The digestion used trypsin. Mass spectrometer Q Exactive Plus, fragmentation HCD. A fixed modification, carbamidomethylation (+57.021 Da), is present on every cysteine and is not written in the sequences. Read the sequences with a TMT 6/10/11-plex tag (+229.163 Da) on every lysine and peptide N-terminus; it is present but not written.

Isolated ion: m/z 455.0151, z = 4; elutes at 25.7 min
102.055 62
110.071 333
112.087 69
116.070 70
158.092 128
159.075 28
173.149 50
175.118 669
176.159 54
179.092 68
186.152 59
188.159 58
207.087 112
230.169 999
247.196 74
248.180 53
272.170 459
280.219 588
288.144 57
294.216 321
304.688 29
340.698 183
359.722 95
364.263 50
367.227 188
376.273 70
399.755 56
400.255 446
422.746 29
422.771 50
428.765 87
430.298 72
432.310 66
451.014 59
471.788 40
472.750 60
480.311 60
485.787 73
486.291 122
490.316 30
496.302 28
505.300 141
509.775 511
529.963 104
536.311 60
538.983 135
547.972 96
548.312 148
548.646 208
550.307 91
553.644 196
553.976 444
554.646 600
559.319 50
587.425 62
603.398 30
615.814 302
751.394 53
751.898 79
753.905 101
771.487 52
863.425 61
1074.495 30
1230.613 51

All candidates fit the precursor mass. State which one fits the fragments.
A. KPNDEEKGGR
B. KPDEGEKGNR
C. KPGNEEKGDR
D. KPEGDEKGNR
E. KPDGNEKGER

Answer: E (KPDGNEKGER). Compare the matched b and y ions: 6 for A, 8 for B, 6 for C, 6 for D and 14 for E.

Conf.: 0.99
Peak labels:
y1: 175.118
y4^2: 359.722
y7^2: 509.775
y9: 1230.613
y9^2: 615.814
b1: 587.425
b1^2: 294.216
b3^2: 400.255
b4^2: 428.765
b5^2: 485.787
b6^2: 550.307
b7^3: 486.291
b8^3: 505.300
b9^3: 548.312
y1-NH3: 158.092
y6-NH3^2: 472.750
immonium E: 102.055
immonium R-NH3: 112.087
intact tag: 230.169
b9^3 M+1: 548.646